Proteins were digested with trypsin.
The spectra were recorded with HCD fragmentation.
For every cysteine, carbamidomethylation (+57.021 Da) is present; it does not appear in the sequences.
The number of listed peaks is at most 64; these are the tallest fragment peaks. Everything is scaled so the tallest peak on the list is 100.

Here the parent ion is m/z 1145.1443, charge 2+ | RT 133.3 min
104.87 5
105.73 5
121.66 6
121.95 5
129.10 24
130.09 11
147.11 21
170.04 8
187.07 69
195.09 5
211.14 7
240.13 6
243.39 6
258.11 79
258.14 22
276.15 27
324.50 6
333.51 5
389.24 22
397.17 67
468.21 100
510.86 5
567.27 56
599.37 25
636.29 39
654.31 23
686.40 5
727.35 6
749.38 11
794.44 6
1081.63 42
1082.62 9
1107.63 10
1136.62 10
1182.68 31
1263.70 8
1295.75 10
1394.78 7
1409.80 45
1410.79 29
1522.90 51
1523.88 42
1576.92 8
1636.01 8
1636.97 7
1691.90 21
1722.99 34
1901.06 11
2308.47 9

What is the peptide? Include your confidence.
{"(-17.03)-QVGEAVSILNLTPRAASPIIEK": "99%"}

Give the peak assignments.
y1 +K 147.11 | y2 +E 276.15 | y3 +I 389.24 | y5 +PI 599.37 | y6 +S 686.40 | y10 1081.63 | y11 +T 1182.68 | y12 +L 1295.75 | y13 +N 1409.80 | y14 +L 1522.90 | y16 +SI 1722.99 | b4 397.17 | b5 +A 468.21 | b6 +V 567.27 | b7 +S 654.31 | b19 1901.06 | y1-H2O 129.10 | y1-NH3 130.09 | y2-H2O 258.14 | b7-H2O 636.29 | b8-H2O 749.38 | a3 240.13 | p-NH3++ 1136.62 | internal GE 187.07 | internal PI 211.14 | internal GEA 258.11

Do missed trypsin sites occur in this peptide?
1 (after R14).

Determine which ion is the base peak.
Peak at m/z 468.21, assigned b5: the first 5 residues (QVGEA), charge 1+.